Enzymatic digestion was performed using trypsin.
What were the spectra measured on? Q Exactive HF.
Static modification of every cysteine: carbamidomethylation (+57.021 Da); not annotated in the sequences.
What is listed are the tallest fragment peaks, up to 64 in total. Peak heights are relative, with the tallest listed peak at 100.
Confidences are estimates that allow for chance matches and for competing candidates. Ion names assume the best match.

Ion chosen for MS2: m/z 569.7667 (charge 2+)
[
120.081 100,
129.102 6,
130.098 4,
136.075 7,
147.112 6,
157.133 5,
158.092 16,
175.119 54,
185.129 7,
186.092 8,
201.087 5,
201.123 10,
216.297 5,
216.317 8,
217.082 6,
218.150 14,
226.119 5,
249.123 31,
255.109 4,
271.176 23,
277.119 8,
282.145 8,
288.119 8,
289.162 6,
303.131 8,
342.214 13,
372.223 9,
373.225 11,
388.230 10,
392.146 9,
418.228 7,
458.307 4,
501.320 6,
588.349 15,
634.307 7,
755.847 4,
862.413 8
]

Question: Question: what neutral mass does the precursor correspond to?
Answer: M = (m/z − 1.00728) × 2 = 1137.519 Da.

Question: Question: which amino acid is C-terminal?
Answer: K, that is, lysine.

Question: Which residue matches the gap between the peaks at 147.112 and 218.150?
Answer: The observed gap, 71.038, agrees with the residue mass of alanine (A), 71.037.

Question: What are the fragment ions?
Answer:
  120.081 imm(F)
  249.123 a2
  218.150 y2
  201.123 y2-NH3
  392.146 b3
  862.413 y8
  277.119 b2
  288.119 internal SEA
  418.228 y4
  634.307 y6
  129.102 y1-H2O
  147.112 y1
  217.082 internal SE
  201.087 internal EA

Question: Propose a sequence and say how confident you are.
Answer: {"FEDISEAEAK": "99%"}

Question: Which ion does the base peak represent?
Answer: The peak at m/z 120.081 comes from imm(F), that is, the immonium ion of phenylalanine.